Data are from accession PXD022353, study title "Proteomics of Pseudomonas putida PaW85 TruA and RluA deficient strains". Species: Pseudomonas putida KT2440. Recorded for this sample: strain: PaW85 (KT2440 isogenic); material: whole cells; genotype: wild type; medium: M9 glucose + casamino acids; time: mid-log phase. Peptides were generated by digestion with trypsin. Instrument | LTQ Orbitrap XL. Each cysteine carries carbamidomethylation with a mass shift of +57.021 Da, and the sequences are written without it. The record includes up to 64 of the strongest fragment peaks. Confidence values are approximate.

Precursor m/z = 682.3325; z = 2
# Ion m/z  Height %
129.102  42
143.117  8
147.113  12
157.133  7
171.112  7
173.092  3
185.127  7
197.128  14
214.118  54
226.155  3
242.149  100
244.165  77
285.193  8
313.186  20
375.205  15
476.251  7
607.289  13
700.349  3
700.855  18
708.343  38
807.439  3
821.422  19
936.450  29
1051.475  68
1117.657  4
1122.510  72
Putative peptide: AGLADDLTMTMPK (secure, 99%)
Modifications: none | Elemental formula: C57H98N14O20S2 | Calculated monoisotopic mass: 1362.6523 Da | Precursor mass error: -1.4 ppm | Share of listed intensity explained: 85% | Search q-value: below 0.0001 | Residues the ladder does not order: A1-L3
Matched peaks: y1-H2O+ 129.102, internal GL-CO 143.117, y1+ 147.113, internal LA-CO 157.133, internal GL 171.112, internal LA 185.127, y2-H2O+ 226.155, b3+ 242.149, y2+ 244.165, a4+ 285.193, b4+ 313.186, y3+ 375.205, y4+ 476.251, y5+ 607.289, y6+ 708.343, y7+ 821.422, y8+ 936.450, y9+ 1051.475, y10+ 1122.510